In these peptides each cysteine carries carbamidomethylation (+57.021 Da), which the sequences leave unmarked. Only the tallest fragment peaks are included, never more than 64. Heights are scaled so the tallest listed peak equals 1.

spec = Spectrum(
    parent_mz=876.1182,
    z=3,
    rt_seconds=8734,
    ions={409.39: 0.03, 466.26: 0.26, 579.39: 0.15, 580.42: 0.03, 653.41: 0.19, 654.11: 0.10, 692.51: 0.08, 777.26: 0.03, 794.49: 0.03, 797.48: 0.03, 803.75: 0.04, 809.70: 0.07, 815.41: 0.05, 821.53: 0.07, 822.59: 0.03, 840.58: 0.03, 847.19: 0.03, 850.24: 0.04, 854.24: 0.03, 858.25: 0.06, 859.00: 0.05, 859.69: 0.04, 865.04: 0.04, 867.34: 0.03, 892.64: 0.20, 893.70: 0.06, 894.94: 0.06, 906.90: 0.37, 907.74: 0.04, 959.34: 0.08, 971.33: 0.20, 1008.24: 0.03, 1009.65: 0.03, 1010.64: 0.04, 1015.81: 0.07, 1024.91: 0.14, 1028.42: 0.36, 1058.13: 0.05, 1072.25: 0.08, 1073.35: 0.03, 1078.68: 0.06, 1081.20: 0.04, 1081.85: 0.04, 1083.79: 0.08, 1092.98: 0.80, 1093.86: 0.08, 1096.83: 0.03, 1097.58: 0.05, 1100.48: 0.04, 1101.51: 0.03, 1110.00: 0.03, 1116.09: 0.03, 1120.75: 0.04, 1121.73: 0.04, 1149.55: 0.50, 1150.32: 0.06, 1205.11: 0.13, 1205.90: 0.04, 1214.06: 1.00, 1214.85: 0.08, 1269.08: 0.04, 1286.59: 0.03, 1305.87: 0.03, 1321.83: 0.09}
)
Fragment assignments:
409.39: y3 +YAR
466.26: y4 +G
579.39: y5 +L
692.51: y6 +I
821.53: y7 +E
892.64: y8 +A
1120.75: y10 +DI
1305.87: y12 +GK
653.41: y12^2
858.25: y15^2 +YFV
906.90: y16^2 +P
971.33: y17^2 +E
1028.42: y18^2 +N
1092.98: y19^2 +E
1149.55: y20^2 +I
1214.06: y21^2 +E
815.41: b7
1321.83: b11
1024.91: b18^2
1081.20: b19^2 +L
797.48: b7-H2O
1072.25: b19-H2O^2
959.34: b17-H2O^2 or b17-NH3^2
1205.11: y21-NH3^2 or y21-H2O^2
580.42: y5 iso1
822.59: y7 iso1
893.70: y8 iso1
Candidates, best first: {"TVEIENEPYFVGKDIAEILGYAR": "firm"}
Mods: none
Elemental formula: C120H184N28O38
Theoretical neutral mass: 2625.3326 Da
Error: +0.1 ppm
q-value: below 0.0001
Source protein: Phage anti-repressor protein (NWMN_0995, A0A0H3KC58)
Protein's organism: Staphylococcus aureus
Observed mass: 2625.333 Da
Stretches of unproven order: T1-V2, Y9-V11, G12-K13, D14-I15, Y21-R23

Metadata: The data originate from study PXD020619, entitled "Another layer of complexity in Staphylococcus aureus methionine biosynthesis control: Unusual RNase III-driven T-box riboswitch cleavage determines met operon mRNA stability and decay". The sample material stems from Staphylococcus aureus subsp. aureus str. Newman. The sample: strain: Newman; material: cells; medium: chemically defined medium without methionine; treatment: methionine addition after methionine deprivation; dose: 10 mM methionine; time: 60 min after methionine addition; method: Orbitrap Elite, label-free. Proteins were proteolysed with trypsin. The fragments were produced by CID. Fragments were measured at unit resolution, so match them within 0.5 m/z.